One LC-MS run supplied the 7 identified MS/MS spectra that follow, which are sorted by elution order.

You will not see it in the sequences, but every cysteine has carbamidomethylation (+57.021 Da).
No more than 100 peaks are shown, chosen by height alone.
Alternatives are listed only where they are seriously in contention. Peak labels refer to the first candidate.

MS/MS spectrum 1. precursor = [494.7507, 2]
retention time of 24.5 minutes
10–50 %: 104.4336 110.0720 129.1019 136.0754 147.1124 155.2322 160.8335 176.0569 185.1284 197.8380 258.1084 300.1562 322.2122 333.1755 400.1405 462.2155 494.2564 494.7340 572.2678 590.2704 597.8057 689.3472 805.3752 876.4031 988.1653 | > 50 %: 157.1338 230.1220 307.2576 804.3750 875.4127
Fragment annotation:
m/z 147.1124: y1 +K
m/z 333.1755: y3 +AD
m/z 462.2155: y4 +E
m/z 590.2704: y5 +Q
m/z 689.3472: y6 +V
m/z 804.3750: y7 +D
m/z 875.4127: y8 +A
m/z 185.1284: b2 +IA
m/z 300.1562: b3 +D
m/z 129.1019: y1-H2O
m/z 572.2678: y5-H2O
m/z 157.1338: a2
m/z 258.1084: QE internal
m/z 805.3752: y7 M+1
Candidates:
1. IADVQEADK (confidence 99%)
Calculated monoisotopic mass: 987.4873 Da
Matched intensity: 57%

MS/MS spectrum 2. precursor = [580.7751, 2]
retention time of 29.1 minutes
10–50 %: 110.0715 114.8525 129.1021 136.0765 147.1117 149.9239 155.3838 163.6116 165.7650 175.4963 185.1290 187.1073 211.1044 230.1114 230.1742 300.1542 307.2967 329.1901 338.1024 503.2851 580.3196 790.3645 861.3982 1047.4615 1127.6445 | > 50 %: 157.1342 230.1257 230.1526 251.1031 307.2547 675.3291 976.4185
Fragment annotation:
m/z 147.1117: y1 +K
m/z 503.2851: y5
m/z 675.3291: y7 +GD
m/z 790.3645: y8 +D
m/z 861.3982: y9 +A
m/z 976.4185: y10 +D
m/z 1047.4615: y11 +A
m/z 185.1290: b2 +LA
m/z 300.1542: b3 +D
m/z 129.1021: y1-H2O
m/z 157.1342: a2
Candidates:
1. LADADGDGALDK (confidence 99%)
Calculated monoisotopic mass: 1159.5357 Da
Matched intensity: 43%

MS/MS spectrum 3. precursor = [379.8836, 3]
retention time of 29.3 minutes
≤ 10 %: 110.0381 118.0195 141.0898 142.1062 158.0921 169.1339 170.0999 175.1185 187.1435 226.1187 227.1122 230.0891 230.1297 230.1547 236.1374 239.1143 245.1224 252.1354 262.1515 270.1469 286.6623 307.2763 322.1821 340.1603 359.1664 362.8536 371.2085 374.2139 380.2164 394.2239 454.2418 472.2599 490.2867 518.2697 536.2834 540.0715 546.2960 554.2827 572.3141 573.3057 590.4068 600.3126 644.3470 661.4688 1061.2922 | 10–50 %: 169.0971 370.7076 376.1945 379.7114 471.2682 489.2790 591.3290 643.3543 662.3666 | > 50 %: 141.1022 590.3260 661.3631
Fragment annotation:
m/z 175.1185: y1 +R
m/z 374.2139: y3 +QA
m/z 471.2682: y4 +P
m/z 236.1374: y4++
m/z 239.1143: b2 +TH
m/z 340.1603: b3 +T
m/z 158.0921: y1-NH3
m/z 454.2418: y4-NH3
m/z 536.2834: b5-H2O
Candidates:
1. THTLTLPQAR (confidence 90%)
Calculated monoisotopic mass: 1136.6302 Da
Matched intensity: 8%

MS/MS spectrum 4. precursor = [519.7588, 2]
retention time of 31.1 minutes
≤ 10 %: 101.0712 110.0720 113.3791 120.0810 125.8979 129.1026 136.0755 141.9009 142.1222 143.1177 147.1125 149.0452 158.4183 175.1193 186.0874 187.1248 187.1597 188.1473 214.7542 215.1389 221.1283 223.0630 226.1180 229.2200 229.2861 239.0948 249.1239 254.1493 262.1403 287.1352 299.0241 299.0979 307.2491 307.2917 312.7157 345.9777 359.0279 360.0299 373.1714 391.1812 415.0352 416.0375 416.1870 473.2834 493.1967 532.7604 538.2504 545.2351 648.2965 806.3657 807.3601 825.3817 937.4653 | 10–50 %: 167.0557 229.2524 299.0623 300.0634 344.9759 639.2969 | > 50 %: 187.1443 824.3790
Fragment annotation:
m/z 147.1125: y1 +K
m/z 262.1403: y2 +D
m/z 391.1812: y3 +E
m/z 538.2504: y4 +F
m/z 639.2969: y5 +T
m/z 824.3790: y7 +GQ
m/z 937.4653: y8 +L
m/z 215.1389: b2 +TL
m/z 129.1026: y1-H2O
m/z 373.1714: y3-H2O
m/z 806.3657: y7-H2O
m/z 254.1493: b3-H2O
m/z 187.1443: a2
m/z 186.0874: GQ internal
m/z 221.1283: TF-CO internal
m/z 249.1239: TF internal
m/z 287.1352: GQT internal
m/z 101.0712: imm(Q)
m/z 120.0810: imm(F)
m/z 188.1473: a2 M+1
m/z 825.3817: y7 M+1
Candidates:
1. TLGQTFEDK (confidence 99%)
Calculated monoisotopic mass: 1037.5029 Da
Matched intensity: 56%

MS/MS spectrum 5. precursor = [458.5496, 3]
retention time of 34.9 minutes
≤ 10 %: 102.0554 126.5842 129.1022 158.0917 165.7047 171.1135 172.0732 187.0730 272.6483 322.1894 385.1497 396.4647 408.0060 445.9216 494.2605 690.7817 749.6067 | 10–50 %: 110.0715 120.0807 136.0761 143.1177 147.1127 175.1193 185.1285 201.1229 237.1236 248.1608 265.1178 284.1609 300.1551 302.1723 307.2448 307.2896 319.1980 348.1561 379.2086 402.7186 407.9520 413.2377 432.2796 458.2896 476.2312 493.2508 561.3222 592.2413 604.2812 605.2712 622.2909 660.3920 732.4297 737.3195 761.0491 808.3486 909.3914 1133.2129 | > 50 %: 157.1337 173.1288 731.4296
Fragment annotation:
m/z 175.1193: y1 +R
m/z 322.1894: y2 +F
m/z 379.2086: y3 +G
m/z 493.2508: y4 +N
m/z 622.2909: y5 +E
m/z 737.3195: y6 +D
m/z 808.3486: y7 +A
m/z 909.3914: y8 +T
m/z 201.1229: b2 +TV
m/z 302.1723: b3 +T
m/z 158.0917: y1-NH3
m/z 476.2312: y4-NH3
m/z 604.2812: y5-H2O
m/z 605.2712: y5-NH3
m/z 284.1609: b3-H2O
m/z 173.1288: a2
m/z 102.0554: imm(E)
m/z 120.0807: imm(F)
m/z 136.0761: imm(Y)
Candidates:
1. TVTYTADENGFR (confidence 99%)
Calculated monoisotopic mass: 1372.6259 Da
Matched intensity: 38%

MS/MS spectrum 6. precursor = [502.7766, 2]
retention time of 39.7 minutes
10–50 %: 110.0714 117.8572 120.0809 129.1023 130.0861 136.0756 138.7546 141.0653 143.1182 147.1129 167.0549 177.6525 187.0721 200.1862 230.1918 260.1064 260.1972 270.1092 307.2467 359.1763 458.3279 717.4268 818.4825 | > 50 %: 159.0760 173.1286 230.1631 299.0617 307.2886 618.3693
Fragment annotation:
m/z 147.1129: y1 +K
m/z 260.1972: y2 +L
m/z 458.3279: y4 +VV
m/z 618.3693: y5 +C
m/z 717.4268: y6 +V
m/z 818.4825: y7 +T
m/z 187.0721: b2 +DA
m/z 129.1023: y1-H2O
m/z 130.0861: y1-NH3
m/z 270.1092: b3-H2O
m/z 159.0760: a2
m/z 260.1064: VC internal
m/z 359.1763: VCV internal
Candidates:
1. DATVCVVLK (confidence 99%)
Calculated monoisotopic mass: 1003.5372 Da
Matched intensity: 51%

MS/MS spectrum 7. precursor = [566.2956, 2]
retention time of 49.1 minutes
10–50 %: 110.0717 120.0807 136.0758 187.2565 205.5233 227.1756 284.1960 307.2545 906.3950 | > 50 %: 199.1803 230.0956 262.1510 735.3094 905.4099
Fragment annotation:
m/z 262.1510: y2 +SR
m/z 735.3094: y6
m/z 905.4099: y8 +GI
m/z 227.1756: b2 +LL
m/z 284.1960: b3 +G
m/z 199.1803: a2
Candidates:
1. LLGIGWDDSR (confidence 90%)
Calculated monoisotopic mass: 1130.5720 Da
Matched intensity: 55%

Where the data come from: Sampled organism(s): Ixodes ricinus. The study asks whether mouse blood proteins taken up by Ixodes ricinus larvae persist through moulting into nymphs and during later starvation, which is relevant to alpha-Gal sensitisation by ticks. Larvae were fed on mice and moulted into nymphs, and pooled nymphs were analysed at 0, 10 and 20 weeks of starvation. Unfed larvae served as the negative control. Pooled ticks were crushed in PBS with protease inhibitor, then reduced, alkylated and cleaned by SP3. Trypsin/Lys-C digest; nano C18 LC with a 66 min gradient; Q Exactive data-dependent acquisition, top 12. Experimental condition: material: whole tick protein extract (pooled ticks). The protease here was trypsin. The mass spectrometer used was Q Exactive HF, with HCD as the fragmentation method.